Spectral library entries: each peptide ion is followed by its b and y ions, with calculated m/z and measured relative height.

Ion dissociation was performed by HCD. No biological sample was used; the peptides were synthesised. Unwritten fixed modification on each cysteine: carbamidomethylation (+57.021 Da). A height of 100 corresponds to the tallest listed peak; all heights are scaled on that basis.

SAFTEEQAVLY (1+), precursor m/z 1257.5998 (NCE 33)
	159.076|6 (b2)
	306.145|13 (b3)
	407.193|21 (b4)
	536.235|24 (b5)
	665.278|24 (b6)
	793.336|31 (b7)
	864.373|100 (b8)
	963.442|21 (b9)

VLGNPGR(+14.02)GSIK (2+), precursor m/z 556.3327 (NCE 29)
	147.113|15 (y1)
	213.160|47 (b2)
	260.197|2 (y2)
	270.181|14 (b3)
	364.724|15 (y7^2+)
	384.224|16 (b4)
	421.746|14 (y8^2+)
	450.257|56 (y9^2+)
	506.799|74 (y10^2+)
	631.389|4 (y6)
	728.441|82 (y7)
	842.484|10 (y8)
	852.469|6 (b9)
	899.506|100 (y9)
	965.553|19 (b10)
	1012.590|9 (y10)

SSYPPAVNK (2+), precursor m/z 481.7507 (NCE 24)
	147.113|1 (y1)
	175.071|7 (b2)
	261.156|1 (y2)
	313.187|26 (y6^2+)
	338.135|5 (b3)
	394.719|29 (y7^2+)
	435.187|1 (b4)
	528.314|17 (y5)
	625.367|100 (y6)
	788.430|12 (y7)

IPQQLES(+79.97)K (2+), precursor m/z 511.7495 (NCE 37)
	147.113|53 (y1)
	211.144|43 (b2)
	314.111|10 (y2)
	467.261|100 (b4)
	909.408|14 (y7)

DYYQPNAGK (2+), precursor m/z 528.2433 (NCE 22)
	204.134|5 (y2)
	275.171|3 (y3)
	279.098|64 (b2)
	389.198|42 (y7^2+)
	442.161|23 (b3)
	470.730|5 (y8^2+)
	486.267|100 (y5)
	570.219|9 (b4)
	614.326|26 (y6)
	777.389|55 (y7)
	852.352|1 (b7)

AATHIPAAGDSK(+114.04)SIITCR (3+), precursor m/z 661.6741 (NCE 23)
	143.081|4 (b2)
	335.150|13 (y2)
	381.188|24 (b4)
	436.197|44 (y3)
	494.272|82 (b5)
	496.271|16 (y7^2+)
	539.787|27 (y8^2+)
	549.281|55 (y4)
	617.812|22 (b12^2+)
	661.328|34 (y11^2+)
	717.870|19 (b14^2+)
	733.399|8 (b8)
	745.375|91 (y13^2+)
	749.397|100 (y6)
	774.412|24 (b15^2+)
	801.917|16 (y14^2+)
	824.936|8 (b16^2+)
	905.448|23 (b10)
	992.480|15 (b11)

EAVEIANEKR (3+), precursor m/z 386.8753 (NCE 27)
	175.119|11 (y1)
	201.087|9 (b2)
	273.653|17 (y4^2+)
	300.155|4 (b3)
	303.214|24 (y2)
	309.172|80 (y5^2+)
	365.714|100 (y6^2+)
	430.235|100 (y7^2+)
	432.257|15 (y3)
	479.769|31 (y8^2+)
	515.288|4 (y9^2+)
	546.299|35 (y4)
	617.337|80 (y5)
	730.421|20 (y6)
	859.463|7 (y7)

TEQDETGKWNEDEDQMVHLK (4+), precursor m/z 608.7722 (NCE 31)
	147.113|44 (y1)
	231.098|100 (b2)
	260.197|41 (y2)
	359.156|9 (b3)
	378.215|7 (y6^2+)
	397.256|84 (y3)
	435.729|9 (y7^2+)
	474.183|10 (b4)
	496.324|59 (y4)
	500.250|7 (y8^2+)
	610.621|6 (y15^3+)
	627.365|83 (y5)
	679.306|6 (y11^2+)
	691.978|17 (y17^3+)
	755.423|30 (y6)
	772.346|22 (y12^2+)
	836.393|8 (y13^2+)
	864.904|18 (y14^2+)
	870.450|45 (y7)
	915.428|26 (y15^2+)
	999.493|20 (y8)
	1037.463|23 (y17^2+)
	1114.520|25 (y9)

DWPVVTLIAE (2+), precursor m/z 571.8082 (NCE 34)
	148.060|100 (y1)
	219.098|82 (y2)
	302.114|23 (b2)
	332.182|6 (y3)
	399.166|8 (b3)
	498.235|13 (b4)
	597.303|7 (b5)
	698.351|6 (b6)
	811.435|5 (b7)